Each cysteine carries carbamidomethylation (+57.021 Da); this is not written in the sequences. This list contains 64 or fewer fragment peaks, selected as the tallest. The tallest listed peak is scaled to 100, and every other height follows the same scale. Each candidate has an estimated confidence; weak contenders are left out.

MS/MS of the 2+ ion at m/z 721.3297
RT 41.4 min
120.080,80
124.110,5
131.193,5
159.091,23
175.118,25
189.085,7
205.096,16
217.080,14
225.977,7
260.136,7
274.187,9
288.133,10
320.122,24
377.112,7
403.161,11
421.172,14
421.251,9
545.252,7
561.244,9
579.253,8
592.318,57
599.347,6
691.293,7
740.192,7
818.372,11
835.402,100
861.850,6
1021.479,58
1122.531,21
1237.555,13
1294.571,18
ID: FGDTWNEGNFVR
Match confidence: almost certain
PTMs: none; Chemical formula: C65H88N18O20; Calculated mass: 1440.6422 Da; Share of listed intensity explained: 88%; Bonds covered: 9 of 11; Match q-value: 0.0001; From protein: Abnormal cell migration protein 18-like fibronectin type I domain-containing protein (CELE_ZC412.3, A0A1C3NSL5); Protein's organism: Caenorhabditis elegans; Precursor neutral mass: 1440.645 Da; Residues whose order the peaks leave open: N6-E7, G8-N9
Ion assignments:
m/z 120.080: Imm-F
m/z 159.091: Imm-W
m/z 175.118: y1+
m/z 189.085: internal DT-CO
m/z 205.096: b2+
m/z 217.080: internal DT
m/z 260.136: internal TW-CO
m/z 274.187: y2+
m/z 288.133: internal TW
m/z 320.122: b3+
m/z 403.161: b4-H2O+
m/z 421.172: b4+
m/z 421.251: y3+
m/z 592.318: y5+
m/z 818.372: y7-NH3+
m/z 835.402: y7+
m/z 1021.479: y8+
m/z 1122.531: y9+
m/z 1237.555: y10+
m/z 1294.571: y11+

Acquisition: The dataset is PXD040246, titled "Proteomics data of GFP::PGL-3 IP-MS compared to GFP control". The sample is from Caenorhabditis elegans. Experimental condition: material: embryos; treatment: heat stress (26 °C); extract: GFP-Trap immunoprecipitation. Cleaved with trypsin. Acquired on Orbitrap Exploris 480 with HCD.